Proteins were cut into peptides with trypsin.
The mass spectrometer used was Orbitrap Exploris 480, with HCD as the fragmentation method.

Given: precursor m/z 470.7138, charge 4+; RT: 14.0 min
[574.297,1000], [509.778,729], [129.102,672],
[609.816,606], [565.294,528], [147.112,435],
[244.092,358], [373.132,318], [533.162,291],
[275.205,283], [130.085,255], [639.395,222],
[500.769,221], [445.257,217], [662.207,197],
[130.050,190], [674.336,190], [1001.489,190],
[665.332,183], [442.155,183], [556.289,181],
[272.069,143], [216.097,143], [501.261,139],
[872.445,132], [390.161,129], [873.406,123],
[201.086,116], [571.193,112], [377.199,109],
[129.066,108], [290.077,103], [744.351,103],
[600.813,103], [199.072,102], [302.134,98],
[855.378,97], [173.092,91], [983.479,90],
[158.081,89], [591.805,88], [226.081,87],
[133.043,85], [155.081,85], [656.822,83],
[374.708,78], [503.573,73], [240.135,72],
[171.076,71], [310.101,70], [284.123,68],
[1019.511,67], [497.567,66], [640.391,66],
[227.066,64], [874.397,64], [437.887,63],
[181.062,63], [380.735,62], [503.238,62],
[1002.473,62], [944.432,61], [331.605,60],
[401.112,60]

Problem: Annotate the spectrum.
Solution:
147.112: y1 +K
275.205: y2 +K
380.735: y6++
445.257: y7++ +E
509.778: y8++ +E
574.297: y9++ +E
609.816: y10++ +A
674.336: y11++ +E
503.238: y12+++ +C[+57.0215]
244.092: b2 +NE
373.132: b3 +E
533.162: b4 +C[+57.0215]
662.207: b5 +E
129.102: y1-H2O
130.085: y1-NH3
500.769: y8-H2O++
501.261: y8-NH3++
565.294: y9-H2O++
600.813: y10-H2O++
665.332: y11-H2O++
874.397: y14-H2O++
226.081: b2-H2O
227.066: b2-NH3
216.097: a2
173.092: internal EA-CO
201.086: internal EA
272.069: internal EC[+57.0215]-H2O
290.077: internal EC[+57.0215]
133.043: C(cam) immonium
503.573: y12+++ isotope

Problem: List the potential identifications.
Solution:
* NEEC[+57.0215]EAEEERLSEKK 0.99

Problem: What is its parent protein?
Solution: Vitellogenin-1 (vit-1, P55155), residues 1475 to 1489; number of other genes with the same peptide: 1.

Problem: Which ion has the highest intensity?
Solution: You are looking at y9++ at m/z 574.297, which corresponds to the last 9 residues (EEERLSEKK), charge 2+.